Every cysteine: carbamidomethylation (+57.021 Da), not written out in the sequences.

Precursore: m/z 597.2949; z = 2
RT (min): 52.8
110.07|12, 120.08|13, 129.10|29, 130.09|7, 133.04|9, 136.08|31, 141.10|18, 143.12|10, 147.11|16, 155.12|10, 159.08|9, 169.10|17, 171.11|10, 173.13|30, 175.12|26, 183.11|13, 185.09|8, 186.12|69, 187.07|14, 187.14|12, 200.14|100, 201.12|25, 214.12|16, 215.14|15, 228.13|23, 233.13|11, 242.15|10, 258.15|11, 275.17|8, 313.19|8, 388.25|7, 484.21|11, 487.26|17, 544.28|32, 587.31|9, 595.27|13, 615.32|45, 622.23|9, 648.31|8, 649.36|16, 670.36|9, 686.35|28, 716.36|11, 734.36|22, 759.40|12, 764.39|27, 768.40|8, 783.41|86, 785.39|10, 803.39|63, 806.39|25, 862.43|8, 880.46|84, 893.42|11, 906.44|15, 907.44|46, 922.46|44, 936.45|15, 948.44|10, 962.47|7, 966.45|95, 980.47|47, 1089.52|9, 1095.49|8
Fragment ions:
- imm F, 120.08
- y1-H2O, 129.10
- y1-NH3, 130.09
- y1, 147.11
- a2, 186.12
- b2, 214.12
- y2-NH3, 258.15
- y2, 275.17
- y3, 388.25
- y6, 649.36
- y7, 764.39
- y9, 980.47
Best hit: NVSEN(+0.98)GGFLQK
Probability: 95%
Chemical formula: C51H80N14O19
Calculated mass: 1192.5724 Da
Error: +2.4 ppm
Matched intensity: 18%
Backbone bonds with an ion: 6 of 10
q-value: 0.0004
Protein: Very long-chain specific acyl-CoA dehydrogenase, mitochondrial (g.19070, A0A1B6G2Y9)
Residues: 624-634
Stretches of unproven order: N1-V2, S3-E4, G6-F8

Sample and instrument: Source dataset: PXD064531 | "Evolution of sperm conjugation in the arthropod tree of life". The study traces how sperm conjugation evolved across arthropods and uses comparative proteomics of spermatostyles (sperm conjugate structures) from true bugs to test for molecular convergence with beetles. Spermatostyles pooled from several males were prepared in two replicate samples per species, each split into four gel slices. Recorded for this sample: organism: Cuerna striata; material: spermatostyles (pooled from several males); extract: SDS-PAGE gel slice, in-gel tryptic digest; fraction: gel slice 2. Enzyme: trypsin. Data were collected on Orbitrap Fusion Lumos.